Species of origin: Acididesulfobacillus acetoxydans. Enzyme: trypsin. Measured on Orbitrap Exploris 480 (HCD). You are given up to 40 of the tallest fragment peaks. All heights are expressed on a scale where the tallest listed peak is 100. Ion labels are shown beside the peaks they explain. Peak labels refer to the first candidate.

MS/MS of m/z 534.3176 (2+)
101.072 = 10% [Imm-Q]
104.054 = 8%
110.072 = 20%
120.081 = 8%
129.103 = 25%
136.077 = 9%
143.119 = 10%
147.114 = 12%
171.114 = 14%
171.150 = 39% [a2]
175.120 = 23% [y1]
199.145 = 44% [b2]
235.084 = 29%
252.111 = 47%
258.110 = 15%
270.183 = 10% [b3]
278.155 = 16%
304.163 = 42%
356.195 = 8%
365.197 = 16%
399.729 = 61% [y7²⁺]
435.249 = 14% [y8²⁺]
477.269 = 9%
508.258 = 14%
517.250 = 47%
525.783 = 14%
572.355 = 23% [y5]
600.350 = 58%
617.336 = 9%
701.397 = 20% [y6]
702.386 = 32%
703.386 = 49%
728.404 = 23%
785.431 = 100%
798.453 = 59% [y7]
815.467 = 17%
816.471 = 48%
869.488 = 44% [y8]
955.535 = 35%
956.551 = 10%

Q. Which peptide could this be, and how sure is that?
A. VVAPEGQVLR
Conf.: near certain

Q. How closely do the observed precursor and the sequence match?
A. Calc. m/z 534.3140, error +6.7 ppm.